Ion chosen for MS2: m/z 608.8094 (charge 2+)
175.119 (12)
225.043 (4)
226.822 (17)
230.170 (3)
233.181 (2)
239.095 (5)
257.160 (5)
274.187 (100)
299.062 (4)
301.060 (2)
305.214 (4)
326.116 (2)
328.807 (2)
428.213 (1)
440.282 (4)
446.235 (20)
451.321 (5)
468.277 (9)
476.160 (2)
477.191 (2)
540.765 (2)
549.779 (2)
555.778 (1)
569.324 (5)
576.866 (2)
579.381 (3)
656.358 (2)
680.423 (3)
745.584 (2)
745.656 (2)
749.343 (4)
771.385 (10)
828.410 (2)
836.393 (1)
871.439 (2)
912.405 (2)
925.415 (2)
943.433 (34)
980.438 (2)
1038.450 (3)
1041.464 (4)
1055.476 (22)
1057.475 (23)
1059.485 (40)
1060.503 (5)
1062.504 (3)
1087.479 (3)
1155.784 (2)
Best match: [+304.2071]-YTSDGDVR [secure, 99%]
Formula: C45[13C]7H82N12[15N]2O19
Theoretical neutral mass: 1215.6056 Da
Matched intensity: 54%
Bond coverage: 7 of 7
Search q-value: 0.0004
Protein: Secreted protein (Bd2052, Q6MLF9)
Position in protein: 205-212
Neutral mass: 1215.604 Da
Marked peaks:
175.119,y1+
257.160,y2-NH3+
274.187,y2+
305.214,cleaved tag
440.282,a1+
446.235,y4+
468.277,b1+
569.324,b2+
656.358,b3+
749.343,y7+
771.385,b4+
828.410,b5+
925.415,b6-H2O+
943.433,b6+

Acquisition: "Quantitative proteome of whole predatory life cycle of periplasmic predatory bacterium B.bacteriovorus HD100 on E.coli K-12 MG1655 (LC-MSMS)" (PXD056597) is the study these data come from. Sampled organism(s): Bdellovibrio bacteriovorus HD100. Sample conditions: strain: HD100 and K-12 MG1655; material: cell pellet; genotype: wild type; medium: Ca/HEPES buffer. Digestion: trypsin. The peptides were measured on Orbitrap Fusion Lumos.